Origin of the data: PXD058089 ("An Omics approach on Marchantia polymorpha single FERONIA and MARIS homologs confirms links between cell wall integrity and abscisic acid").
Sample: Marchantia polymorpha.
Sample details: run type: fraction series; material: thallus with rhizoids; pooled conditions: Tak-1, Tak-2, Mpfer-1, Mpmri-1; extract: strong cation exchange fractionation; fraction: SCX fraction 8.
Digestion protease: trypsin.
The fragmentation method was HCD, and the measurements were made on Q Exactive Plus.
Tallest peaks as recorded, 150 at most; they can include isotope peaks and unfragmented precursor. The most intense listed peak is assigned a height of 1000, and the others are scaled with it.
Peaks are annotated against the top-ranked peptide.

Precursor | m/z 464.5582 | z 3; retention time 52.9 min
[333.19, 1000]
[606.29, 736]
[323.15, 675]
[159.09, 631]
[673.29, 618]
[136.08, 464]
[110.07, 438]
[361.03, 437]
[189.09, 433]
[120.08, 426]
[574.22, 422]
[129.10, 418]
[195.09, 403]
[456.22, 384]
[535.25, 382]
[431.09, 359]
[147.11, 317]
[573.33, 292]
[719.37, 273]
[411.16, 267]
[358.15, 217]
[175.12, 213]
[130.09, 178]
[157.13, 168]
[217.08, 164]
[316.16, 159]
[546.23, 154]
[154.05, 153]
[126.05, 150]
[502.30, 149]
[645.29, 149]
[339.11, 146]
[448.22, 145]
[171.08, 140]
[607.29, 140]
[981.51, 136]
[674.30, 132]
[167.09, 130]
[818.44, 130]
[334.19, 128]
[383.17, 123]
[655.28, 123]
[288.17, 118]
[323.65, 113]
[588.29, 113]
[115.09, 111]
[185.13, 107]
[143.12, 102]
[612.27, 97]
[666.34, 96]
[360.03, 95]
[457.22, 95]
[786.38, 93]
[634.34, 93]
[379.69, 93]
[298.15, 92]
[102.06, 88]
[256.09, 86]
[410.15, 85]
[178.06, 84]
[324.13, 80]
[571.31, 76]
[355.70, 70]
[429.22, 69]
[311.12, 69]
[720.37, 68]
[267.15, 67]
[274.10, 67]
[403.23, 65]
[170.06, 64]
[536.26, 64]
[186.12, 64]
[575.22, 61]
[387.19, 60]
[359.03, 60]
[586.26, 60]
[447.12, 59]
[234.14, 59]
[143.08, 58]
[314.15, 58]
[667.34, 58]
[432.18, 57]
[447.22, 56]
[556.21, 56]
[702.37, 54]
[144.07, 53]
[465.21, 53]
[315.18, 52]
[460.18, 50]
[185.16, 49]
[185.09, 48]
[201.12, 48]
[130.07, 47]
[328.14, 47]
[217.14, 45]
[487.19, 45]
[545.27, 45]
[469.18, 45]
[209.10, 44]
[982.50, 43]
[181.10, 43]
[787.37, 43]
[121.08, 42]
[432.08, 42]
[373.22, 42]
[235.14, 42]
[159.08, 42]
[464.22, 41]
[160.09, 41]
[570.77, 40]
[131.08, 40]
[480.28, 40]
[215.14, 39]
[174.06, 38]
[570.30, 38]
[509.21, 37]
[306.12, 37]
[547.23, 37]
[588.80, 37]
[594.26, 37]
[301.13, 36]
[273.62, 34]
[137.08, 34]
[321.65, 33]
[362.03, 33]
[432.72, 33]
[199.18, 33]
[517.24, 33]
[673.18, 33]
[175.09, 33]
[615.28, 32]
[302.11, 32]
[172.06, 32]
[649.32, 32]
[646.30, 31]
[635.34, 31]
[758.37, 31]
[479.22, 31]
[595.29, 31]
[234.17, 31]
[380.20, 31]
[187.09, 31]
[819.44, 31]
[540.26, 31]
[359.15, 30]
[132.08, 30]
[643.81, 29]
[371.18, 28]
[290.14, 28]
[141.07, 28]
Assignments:
| m/z | ion |
|---|---|
| 147.11 | y1 |
| 333.19 | y2 |
| 448.22 | y3 |
| 535.25 | y4 |
| 606.29 | y5 |
| 719.37 | y6 |
| 818.44 | y7 |
| 981.51 | y8 |
| 217.08 | b2 |
| 274.10 | b3 |
| 411.16 | b4 |
| 574.22 | b5 |
| 673.29 | b6 |
| 786.38 | b7 |
| 129.10 | y1-H2O |
| 130.09 | y1-NH3 |
| 315.18 | y2-H2O |
| 316.16 | y2-NH3 |
| 517.24 | y4-H2O |
| 643.81 | y11-H2O++ |
| 256.09 | b3-H2O |
| 556.21 | b5-H2O |
| 655.28 | b6-H2O |
| 328.14 | b6-H2O++ |
| 189.09 | a2 |
| 383.17 | a4 |
| 546.23 | a5 |
| 645.29 | a6 |
| 131.08 | internal-AS-CO |
| 141.07 | internal-AS-H2O |
| 157.13 | internal-IA-CO |
| 159.08 | internal-AS |
| 167.09 | internal-GH-CO |
| 185.13 | internal-IA |
| 195.09 | internal-GH |
| 301.13 | internal-HY |
| 302.11 | internal-DW |
| 358.15 | internal-GHY |
| 387.19 | internal-IASD |
| 457.22 | internal-GHYV |
| 460.18 | internal-ASDW |
| 487.19 | internal-EGHY |
| 102.06 | E immonium |
| 110.07 | H immonium |
| 136.08 | Y immonium |
| 159.09 | W immonium |
| 137.08 | Y immonium isotope |
| 160.09 | W immonium isotope |
| 334.19 | y2 isotope |
| 359.15 | internal-GHY isotope |
| 536.26 | y4 isotope |
| 547.23 | a5 isotope |
| 575.22 | b5 isotope |
| 607.29 | y5 isotope |
| 646.30 | a6 isotope |
| 674.30 | b6 isotope |
| 720.37 | y6 isotope |
| 819.44 | y7 isotope |
Peptide call: SEGHYVIASDWK
How sure: 0.99
Alternatives: none
Formula: C63H90N16O20; Calculated mass: 1390.6517 Da; Mass error: +0.7 ppm; Explained intensity: 58%; Backbone bonds with an ion: 10 of 11; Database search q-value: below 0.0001; Source protein: NAD-dependent epimerase/dehydratase domain-containing protein (AXG93_464s1100, A0A176WQI7)